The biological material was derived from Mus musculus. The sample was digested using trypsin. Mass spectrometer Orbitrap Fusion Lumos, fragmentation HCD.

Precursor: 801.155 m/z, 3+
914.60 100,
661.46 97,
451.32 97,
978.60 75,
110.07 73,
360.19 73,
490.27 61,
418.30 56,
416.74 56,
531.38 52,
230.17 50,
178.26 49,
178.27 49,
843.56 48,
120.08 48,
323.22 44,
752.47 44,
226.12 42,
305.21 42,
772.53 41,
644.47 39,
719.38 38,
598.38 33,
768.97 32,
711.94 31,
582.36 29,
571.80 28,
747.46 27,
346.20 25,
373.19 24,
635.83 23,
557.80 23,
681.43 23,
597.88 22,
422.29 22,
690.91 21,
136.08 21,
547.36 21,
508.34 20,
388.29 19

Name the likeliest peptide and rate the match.
(+304.21)-LLLQAAPQFHPGYPLK(+304.21), probability 90%

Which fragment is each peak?
y1 = 451.32, y3 = 661.46, y6 = 978.60, b1 = 418.30, b2 = 531.38, b3 = 644.47, b4 = 772.53, b5 = 843.56, b6 = 914.60, internal-PQ = 226.12, internal-PQF = 373.19, Imm-H = 110.07, Imm-F = 120.08, Imm-Y = 136.08, intact tag = 305.21

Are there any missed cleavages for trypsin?
Missed sites: 0.

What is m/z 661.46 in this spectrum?
It is y3 at m/z 661.46: the last 3 residues (PLK), charge 1+.

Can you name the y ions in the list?
y1, y3 and y6.